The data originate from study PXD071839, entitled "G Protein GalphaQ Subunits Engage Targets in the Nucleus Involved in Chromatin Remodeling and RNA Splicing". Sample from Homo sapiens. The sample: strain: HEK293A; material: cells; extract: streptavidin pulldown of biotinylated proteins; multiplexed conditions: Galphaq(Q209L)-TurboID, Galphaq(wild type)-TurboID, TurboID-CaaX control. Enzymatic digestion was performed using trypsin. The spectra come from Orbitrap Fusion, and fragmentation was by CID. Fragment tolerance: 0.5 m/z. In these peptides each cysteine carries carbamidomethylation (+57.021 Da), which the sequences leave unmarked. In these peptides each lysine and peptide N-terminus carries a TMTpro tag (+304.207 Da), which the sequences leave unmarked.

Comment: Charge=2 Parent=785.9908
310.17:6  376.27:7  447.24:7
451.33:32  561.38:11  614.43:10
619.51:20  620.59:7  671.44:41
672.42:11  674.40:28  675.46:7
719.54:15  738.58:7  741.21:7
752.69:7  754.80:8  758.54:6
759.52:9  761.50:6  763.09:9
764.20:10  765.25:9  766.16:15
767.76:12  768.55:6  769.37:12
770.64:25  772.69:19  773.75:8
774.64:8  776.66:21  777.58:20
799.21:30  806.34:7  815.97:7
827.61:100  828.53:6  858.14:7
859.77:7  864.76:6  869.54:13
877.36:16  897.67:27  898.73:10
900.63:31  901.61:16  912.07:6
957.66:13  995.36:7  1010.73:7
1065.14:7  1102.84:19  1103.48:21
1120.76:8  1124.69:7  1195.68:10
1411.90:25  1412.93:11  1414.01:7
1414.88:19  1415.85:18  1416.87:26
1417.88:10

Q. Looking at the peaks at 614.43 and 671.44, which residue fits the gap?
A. A difference of 57.01 is observed; it matches glycine (G), residue mass 57.02.

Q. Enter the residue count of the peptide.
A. Peptide length = 9 residues.

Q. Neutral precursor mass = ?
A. The m/z less the proton mass (1.00728), all multiplied by 2, is 1569.967 Da.

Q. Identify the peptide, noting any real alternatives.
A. AANLLLGYK, very high, 99%

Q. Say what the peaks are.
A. 451.33 is y1, 614.43 is y2, 671.44 is y3, 897.67 is y5, 1010.73 is y6, 1124.69 is y7, 1195.68 is y8, 376.27 is b1, 447.24 is b2, 561.38 is b3, 674.40 is b4, 900.63 is b6, 957.66 is b7, 1120.76 is b8, 759.52 is a5, 672.42 is y3 iso1, 675.46 is b4 iso1, 898.73 is y5 iso1, 901.61 is b6 iso1